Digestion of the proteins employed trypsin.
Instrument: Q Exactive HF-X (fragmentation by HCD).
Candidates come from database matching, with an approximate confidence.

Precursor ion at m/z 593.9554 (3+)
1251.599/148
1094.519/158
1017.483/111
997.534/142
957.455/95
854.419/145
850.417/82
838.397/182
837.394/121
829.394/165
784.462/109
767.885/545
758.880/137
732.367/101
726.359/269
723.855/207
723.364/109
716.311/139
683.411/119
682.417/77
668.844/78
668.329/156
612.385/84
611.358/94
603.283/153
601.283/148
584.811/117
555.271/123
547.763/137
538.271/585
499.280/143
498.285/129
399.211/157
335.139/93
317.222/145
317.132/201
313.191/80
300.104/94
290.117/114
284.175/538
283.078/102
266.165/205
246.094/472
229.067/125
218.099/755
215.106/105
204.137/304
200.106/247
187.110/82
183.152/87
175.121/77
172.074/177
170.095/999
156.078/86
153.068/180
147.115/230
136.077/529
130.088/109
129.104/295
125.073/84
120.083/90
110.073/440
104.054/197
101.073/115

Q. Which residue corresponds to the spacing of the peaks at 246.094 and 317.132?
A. For a gap of 71.038, the match is alanine (A), with residue mass 71.037.

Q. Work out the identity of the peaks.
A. [(218.10, "a_2"), (767.89, "y_13²⁺"), (284.18, "y_2"), (246.09, "b_2"), (110.07, "imm(H)"), (129.10, "y_1-H2O"), (200.11, "y_3²⁺"), (147.12, "y_1"), (723.86, "y_12-NH3²⁺"), (266.17, "y_2-H2O"), (317.13, "b_3"), (104.05, "imm(M)"), (829.39, "y_7"), (1094.52, "y_9"), (603.28, "y_10-NH3²⁺"), (601.28, "y_5"), (716.31, "y_6"), (547.76, "y_9²⁺"), (758.88, "y_13-H2O²⁺"), (229.07, "b_2-NH3"), (101.07, "imm(Q)"), (723.36, "y_12-H2O²⁺"), (130.09, "y_1-NH3"), (732.37, "y_12²⁺"), (957.46, "y_8"), (300.10, "b_3-NH3"), (313.19, "internal AQL")]

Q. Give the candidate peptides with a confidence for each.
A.
1. NMAQLQHQLDMADHK (confident)
Likely interfering peptide: GNYQDYMIGK/2 at m/z 594.78, with b_2 172.07, y_2 204.14, y_3 317.22, b_3 335.14, y_6 726.36, y_7 854.42, y_8 1017.48